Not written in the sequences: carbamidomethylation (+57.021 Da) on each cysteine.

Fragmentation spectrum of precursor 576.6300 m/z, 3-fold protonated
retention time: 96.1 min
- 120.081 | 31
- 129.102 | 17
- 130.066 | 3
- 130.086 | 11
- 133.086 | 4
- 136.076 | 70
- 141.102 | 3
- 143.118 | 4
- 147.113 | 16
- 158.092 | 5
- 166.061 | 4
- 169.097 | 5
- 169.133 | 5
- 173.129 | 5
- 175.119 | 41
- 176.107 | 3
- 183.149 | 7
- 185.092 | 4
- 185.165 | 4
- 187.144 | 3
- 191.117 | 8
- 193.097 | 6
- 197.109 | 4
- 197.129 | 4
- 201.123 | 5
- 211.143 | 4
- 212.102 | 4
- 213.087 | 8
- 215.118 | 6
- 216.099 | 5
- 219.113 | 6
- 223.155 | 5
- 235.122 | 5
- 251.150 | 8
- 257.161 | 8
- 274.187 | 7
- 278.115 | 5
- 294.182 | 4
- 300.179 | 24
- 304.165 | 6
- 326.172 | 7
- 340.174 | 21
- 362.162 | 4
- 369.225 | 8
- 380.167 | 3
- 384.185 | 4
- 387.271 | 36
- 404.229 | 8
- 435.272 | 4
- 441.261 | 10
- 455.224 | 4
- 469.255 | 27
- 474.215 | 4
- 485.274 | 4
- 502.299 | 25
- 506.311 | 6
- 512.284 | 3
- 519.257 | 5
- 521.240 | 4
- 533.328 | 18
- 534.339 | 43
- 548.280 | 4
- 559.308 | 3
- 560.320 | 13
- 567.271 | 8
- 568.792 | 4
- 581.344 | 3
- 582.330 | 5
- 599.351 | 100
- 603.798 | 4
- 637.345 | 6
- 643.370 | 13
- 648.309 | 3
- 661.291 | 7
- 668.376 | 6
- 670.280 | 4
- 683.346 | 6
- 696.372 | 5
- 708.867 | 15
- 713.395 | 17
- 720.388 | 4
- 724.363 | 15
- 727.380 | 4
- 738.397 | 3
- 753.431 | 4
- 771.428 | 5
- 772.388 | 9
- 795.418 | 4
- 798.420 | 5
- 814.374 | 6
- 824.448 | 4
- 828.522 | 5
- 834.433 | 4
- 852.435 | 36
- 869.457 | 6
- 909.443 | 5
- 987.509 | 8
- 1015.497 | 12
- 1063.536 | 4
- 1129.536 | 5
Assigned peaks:
120.08 → immonium F
136.08 → immonium Y
141.10 → int(PA-CO)
158.09 → y1-NH3
169.10 → int(PA)
175.12 → y1
185.09 → int(PD-CO)
191.12 → a2
212.10 → int(NP)
213.09 → int(PD)
216.10 → int(TGG)
219.11 → b2
223.16 → int(IH-CO)
251.15 → int(IH)
257.16 → y2-NH3
274.19 → y2
278.12 → int(YN)
300.18 → y5 2+
326.17 → int(PDL)
384.19 → int(PATGG)
387.27 → y3
441.26 → a4
469.26 → b4
485.27 → y4-NH3
502.30 → y4
581.34 → y5-H2O
582.33 → y5-NH3
599.35 → y5
637.35 → b6
696.37 → y6-NH3
713.40 → y6
720.39 → b7-H2O
738.40 → b7
795.42 → b8
834.43 → b9-H2O
852.44 → b9
987.51 → a10
1015.50 → b10
1129.54 → b11
Peptide call: AFIHPATGGYNPDLVR (confidence 0.99)
Modifications: none
Molecular formula: C79H118N22O22
Precursor mass error: -6.3 ppm
Taxon: Homo sapiens
Measured neutral mass: 1726.868 Da
Stretches of unproven order: A1-F2, I3-H4, P5-A6

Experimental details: The sample originates from Homo sapiens. Fragmentation mode: HCD.